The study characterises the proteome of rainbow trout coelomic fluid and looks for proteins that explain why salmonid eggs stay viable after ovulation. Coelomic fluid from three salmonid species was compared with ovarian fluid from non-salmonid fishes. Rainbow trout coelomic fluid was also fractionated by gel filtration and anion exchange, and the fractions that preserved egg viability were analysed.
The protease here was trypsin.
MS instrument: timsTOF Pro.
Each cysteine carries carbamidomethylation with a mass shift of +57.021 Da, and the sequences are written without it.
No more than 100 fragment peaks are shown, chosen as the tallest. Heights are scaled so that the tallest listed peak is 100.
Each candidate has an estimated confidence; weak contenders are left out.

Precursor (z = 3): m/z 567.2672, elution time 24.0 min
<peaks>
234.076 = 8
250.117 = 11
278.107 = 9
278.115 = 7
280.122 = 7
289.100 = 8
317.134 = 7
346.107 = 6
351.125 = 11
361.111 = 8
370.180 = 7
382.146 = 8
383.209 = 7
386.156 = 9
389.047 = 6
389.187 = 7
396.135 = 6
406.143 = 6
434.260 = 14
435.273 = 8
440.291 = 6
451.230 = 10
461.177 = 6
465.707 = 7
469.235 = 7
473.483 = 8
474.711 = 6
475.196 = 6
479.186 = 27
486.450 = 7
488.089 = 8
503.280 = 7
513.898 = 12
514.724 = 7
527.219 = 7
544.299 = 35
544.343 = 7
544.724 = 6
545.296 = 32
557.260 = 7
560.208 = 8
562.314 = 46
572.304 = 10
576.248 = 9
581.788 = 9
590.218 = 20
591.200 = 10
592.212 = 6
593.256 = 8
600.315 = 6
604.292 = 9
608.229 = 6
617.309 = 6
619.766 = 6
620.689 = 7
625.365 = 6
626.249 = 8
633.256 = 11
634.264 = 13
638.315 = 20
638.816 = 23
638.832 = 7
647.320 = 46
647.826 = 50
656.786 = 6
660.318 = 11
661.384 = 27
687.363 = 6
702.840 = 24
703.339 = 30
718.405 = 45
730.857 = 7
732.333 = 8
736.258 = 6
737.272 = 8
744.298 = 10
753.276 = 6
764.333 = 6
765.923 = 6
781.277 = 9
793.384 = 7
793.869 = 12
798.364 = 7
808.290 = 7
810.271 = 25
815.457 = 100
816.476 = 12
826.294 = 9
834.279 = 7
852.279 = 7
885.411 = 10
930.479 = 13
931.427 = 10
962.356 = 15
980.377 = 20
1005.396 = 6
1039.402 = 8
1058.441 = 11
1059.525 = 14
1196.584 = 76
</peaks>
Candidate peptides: {"NYEPHEDPGVQSVTK": 0.99}
Elemental formula: C73H110N20O27; Calculated monoisotopic mass: 1698.7849 Da; Mass error: -3.0 ppm; Matched intensity: 52%; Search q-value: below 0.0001; Observed mass: 1698.780 Da; Stretches of unproven order: S12-K15
Peak assignments: y4 = 434.260, y5 = 562.314, y6 = 661.384, y7 = 718.405, y8 = 815.457, y9 = 930.479, y10 = 1059.525, y11 = 1196.584, y12++ = 647.320, y14++ = 793.384, b2 = 278.115, b9 = 1039.402, y5-H2O = 544.299, y5-NH3 = 545.296, y12-H2O++ = 638.315, y12-NH3++ = 638.816, y13-H2O++ = 702.840, y13-NH3++ = 703.339, b6-NH3 = 753.276, a2 = 250.117, internal PGVQS = 469.235, internal PHED = 479.186, internal YEPH = 527.219, internal PHEDPG = 633.256, y12++ 13C = 647.826